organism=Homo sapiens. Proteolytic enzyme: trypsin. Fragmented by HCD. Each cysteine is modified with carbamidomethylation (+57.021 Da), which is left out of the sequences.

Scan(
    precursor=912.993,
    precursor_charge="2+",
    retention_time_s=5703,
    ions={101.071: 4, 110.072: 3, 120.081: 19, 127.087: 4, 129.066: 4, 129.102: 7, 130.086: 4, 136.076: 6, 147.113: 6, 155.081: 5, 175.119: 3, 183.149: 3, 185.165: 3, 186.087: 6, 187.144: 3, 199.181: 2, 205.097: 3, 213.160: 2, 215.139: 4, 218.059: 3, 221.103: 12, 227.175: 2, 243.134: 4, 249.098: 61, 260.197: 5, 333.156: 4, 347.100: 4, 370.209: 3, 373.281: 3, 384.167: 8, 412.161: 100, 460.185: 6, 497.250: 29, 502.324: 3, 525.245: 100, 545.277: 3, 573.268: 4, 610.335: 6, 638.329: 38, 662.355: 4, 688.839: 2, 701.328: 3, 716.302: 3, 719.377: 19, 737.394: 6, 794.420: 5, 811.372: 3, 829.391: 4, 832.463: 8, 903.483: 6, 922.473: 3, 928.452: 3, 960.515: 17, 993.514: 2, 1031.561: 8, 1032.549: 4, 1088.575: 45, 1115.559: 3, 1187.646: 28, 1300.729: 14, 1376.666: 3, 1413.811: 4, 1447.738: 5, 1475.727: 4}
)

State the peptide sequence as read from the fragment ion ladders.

Precursor neutral mass is 1823.971 Da (m/z 912.993, charge state 2+).

From a start of water plus a proton (19.018), the y ions read from the C-terminal end:
y1 147.113: +128.095 = K
y2 260.197: +113.084 = L/I
y3 373.281: +113.084 = L/I
y4 502.324: +129.043 = E
y5 662.355: +160.031 = C(+57.02)
y6 719.377: +57.022 = G
y7 832.463: +113.086 = L/I
y(n) 960.515: +128.052 = possibly Q, or A + G (order not shown)
y(n) 1031.561: +71.046 = A
y(n) 1088.575: +57.014 = G
y(n) 1187.646: +99.071 = V
y(n) 1300.729: +113.083 = L/I
y(n) 1413.811: +113.082 = L/I
Subtracting the last y ion from MH+: 411.17 = an unresolved gap

b-ion series, N-terminus onward, starting at 1.007 (a proton):
b2 249.098: +248.091 = possibly M(+15.99) + T (order not shown)
b3 412.161: +163.063 = Y
b4 525.245: +113.084 = L/I
b5 638.329: +113.084 = L/I
b6 737.394: +99.065 = V
b7 794.420: +57.026 = G
b(n) 922.473: +128.053 = possibly Q, or A + G (order not shown)
b(n) 993.514: +71.041 = A

Between the cleavages of b 922.473 and y 960.515, by the precursor mass: 57.00 = G

From these steps alone: <gap 248.091>YLLVGAGALGCELLK. Read L as L or I.

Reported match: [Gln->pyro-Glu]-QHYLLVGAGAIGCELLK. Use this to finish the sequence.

- [Gln->pyro-Glu]-QH: calculated 248.091, observed 248.091
Its calculated mass is 1823.960 Da, and the precursor gives 1823.971.

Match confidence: 90%
Matched peaks: 147.113 (y_1); 260.197 (y_2); 373.281 (y_3); 502.324 (y_4); 662.355 (y_5); 719.377 (y_6); 832.463 (y_7); 960.515 (y_9); 1031.561 (y_10); 1088.575 (y_11); 1187.646 (y_12); 1300.729 (y_13); 1413.811 (y_14); 249.098 (b_2); 412.161 (b_3); 525.245 (b_4); 638.329 (b_5); 737.394 (b_6); 794.420 (b_7); 922.473 (b_9); 993.514 (b_10); 129.102 (y_1-18); 130.086 (y_1-17); 221.103 (a_2); 384.167 (a_3); 497.250 (a_4); 610.335 (a_5); 129.066 (int. GA); 185.165 (int. LV-28); 186.087 (int. GAG); 199.181 (int. LL-28); 213.160 (int. LV); 215.139 (int. EL-28); 218.059 (int. GC); 227.175 (int. LL); 243.134 (int. EL); 347.100 (int. GCE); 460.185 (int. IGCE); 101.071 (immonium Q); 110.072 (immonium H); 136.076 (immonium Y)